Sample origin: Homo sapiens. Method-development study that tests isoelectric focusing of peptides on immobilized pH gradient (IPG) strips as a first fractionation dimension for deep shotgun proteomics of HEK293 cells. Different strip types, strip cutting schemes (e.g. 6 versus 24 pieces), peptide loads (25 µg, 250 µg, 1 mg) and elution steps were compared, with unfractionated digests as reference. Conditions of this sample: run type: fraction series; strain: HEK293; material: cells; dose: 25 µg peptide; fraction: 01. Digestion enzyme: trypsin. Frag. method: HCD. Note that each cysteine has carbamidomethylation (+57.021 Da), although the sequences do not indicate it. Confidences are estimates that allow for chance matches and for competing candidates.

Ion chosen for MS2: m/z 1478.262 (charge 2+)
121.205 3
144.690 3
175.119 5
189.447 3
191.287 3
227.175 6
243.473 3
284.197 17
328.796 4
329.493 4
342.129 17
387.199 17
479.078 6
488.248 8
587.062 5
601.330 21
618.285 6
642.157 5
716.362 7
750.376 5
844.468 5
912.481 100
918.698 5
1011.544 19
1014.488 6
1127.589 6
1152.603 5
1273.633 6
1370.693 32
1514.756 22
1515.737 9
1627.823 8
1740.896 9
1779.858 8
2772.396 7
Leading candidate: LLVQFQDEGGQLLGSPFDVPVDITPDR (very strong, 99%)
Formula: C133H207N33O43
Intensity explained: 71%
Protein's organism: Homo sapiens
Observed mass: 2954.509 Da
Peak labels:
175.119  y1
387.199  y3
488.248  y4
601.330  y5
716.362  y6
912.481  y8
1011.544  y9
1273.633  y11
1370.693  y12
1514.756  y14
1627.823  y15
1740.896  y16
227.175  b2
844.468  b7
284.197  int. LLG